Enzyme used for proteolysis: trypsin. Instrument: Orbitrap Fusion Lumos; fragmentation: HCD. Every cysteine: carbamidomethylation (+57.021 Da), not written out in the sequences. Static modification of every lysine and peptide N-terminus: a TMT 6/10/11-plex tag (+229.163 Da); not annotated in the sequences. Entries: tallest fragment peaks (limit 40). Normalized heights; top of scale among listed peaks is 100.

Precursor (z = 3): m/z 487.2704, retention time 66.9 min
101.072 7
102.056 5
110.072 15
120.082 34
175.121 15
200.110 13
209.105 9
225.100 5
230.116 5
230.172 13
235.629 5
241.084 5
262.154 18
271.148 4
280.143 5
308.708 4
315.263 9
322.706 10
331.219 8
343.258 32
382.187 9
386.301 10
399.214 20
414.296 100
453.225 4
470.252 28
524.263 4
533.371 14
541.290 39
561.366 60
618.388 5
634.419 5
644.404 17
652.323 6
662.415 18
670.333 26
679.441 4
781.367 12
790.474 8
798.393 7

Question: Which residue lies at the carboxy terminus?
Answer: Arginine (R)

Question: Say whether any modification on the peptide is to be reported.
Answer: Negative.

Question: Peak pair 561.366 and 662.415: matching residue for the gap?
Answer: Delta = 101.049; match: threonine (T) (residue mass 101.048).

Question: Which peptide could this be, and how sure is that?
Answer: LAFTQEAAHSR
P(correct): 99%
Also possible: none close

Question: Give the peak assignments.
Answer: 101.072 (immonium Q), 102.056 (immonium E), 110.072 (immonium H), 120.082 (immonium F), 175.121 (y1+), 200.110 (y3++), 209.105 (internal AH), 225.100 (internal HS), 230.116 (internal TQ), 230.172 (whole tag), 235.629 (y4++), 262.154 (y2+), 271.148 (y5++), 280.143 (internal AAH), 315.263 (a1+), 343.258 (b1+), 382.187 (y3-NH3+), 386.301 (a2+), 399.214 (y3+), 414.296 (b2+), 453.225 (y4-NH3+), 470.252 (y4+), 524.263 (y5-NH3+), 533.371 (a3+), 541.290 (y5+), 561.366 (b3+), 634.419 (a4+), 644.404 (b4-H2O+), 652.323 (y6-H2O+), 662.415 (b4+), 670.333 (y6+), 781.367 (y7-NH3+), 790.474 (b5+), 798.393 (y7+)

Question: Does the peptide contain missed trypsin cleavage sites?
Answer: Zero missed sites.

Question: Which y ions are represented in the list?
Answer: y1, y2, y3, y4, y5, y6 and y7.

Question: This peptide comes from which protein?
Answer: L-aspartate oxidase (Dhaf_0157, B8FZE2), residues 120 to 130.

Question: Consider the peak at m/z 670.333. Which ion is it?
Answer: m/z 670.333, ion y6+, the last 6 residues (EAAHSR), charge 1+.